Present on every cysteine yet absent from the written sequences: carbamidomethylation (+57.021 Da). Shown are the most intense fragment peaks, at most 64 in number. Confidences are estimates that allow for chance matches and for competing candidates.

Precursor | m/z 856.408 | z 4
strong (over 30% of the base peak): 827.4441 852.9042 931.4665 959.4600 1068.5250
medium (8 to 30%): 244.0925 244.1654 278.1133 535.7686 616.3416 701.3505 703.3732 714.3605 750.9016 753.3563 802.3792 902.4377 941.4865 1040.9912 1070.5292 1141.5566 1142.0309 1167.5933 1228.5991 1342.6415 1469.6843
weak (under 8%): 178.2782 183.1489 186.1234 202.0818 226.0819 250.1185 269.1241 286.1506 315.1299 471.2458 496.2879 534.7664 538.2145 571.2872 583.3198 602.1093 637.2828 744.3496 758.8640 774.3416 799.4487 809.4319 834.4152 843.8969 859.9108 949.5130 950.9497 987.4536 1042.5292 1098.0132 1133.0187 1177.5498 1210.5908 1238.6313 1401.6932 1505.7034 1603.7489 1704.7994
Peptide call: ERPISMINEASNYNVTSDYAVHPMSPVGRTS
Match confidence: confident
Not ruled out: none found
Chemical formula: C145H228N42O50S2; Intensity explained: 84%; Backbone bonds with an ion: 23 of 30; Taxon: Homo sapiens
Marked peaks: 202.0818 (int(SN)) | 226.0819 (int(NE-H2O)) | 244.0925 (int(NE)) | 250.1185 (int(NY-CO)) | 269.1241 (b2-NH3) | 278.1133 (int(NY)) | 286.1506 (b2) | 315.1299 (int(NEA)) | 471.2458 (b8^2) | 496.2879 (b4) | 534.7664 (y10^2) | 535.7686 (b9^2) | 571.2872 (b10^2) | 583.3198 (b5) | 616.3416 (y6) | 701.3505 (y13^2) | 703.3732 (y7) | 714.3605 (b6) | 744.3496 (b13-H2O^2) | 753.3563 (b13^2) | 758.8640 (y14^2) | 799.4487 (a7) | 802.3792 (y15^2) | 809.4319 (b7-H2O) | 827.4441 (b7) | 834.4152 (y8) | 843.8969 (y16-H2O^2) | 852.9042 (y16^2) | 859.9108 (b15^2) | 902.4377 (y17^2) | 931.4665 (y9) | 941.4865 (b8) | 950.9497 (y18-NH3^2) | 959.4600 (y18^2) | 1040.9912 (y19^2) | 1042.5292 (a9) | 1068.5250 (y10) | 1070.5292 (b9) | 1098.0132 (y20^2) | 1133.0187 (y21-NH3^2) | 1141.5566 (b10) | 1167.5933 (y11) | 1210.5908 (b11-H2O) | 1228.5991 (b11) | 1238.6313 (y12) | 1342.6415 (b12) | 1401.6932 (y13) | 1505.7034 (b13) | 1603.7489 (y15) | 1704.7994 (y16)

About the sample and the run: Organisms in this study: Homo sapiens and Mus musculus. The study asks how the dioxygenase JMJD5 acts on its targets and identifies arginine hydroxylation of ISY1, which then inhibits PRMT6. These runs analyse ISY1 in the presence of wild-type or catalytically dead JMJD5, in triplicate, presumably to detect the JMJD5-dependent hydroxylation. The sample: genotype: JMJD5 catalytically dead mutant. enzyme=trypsin. Run on Orbitrap Fusion Lumos, fragmented with HCD.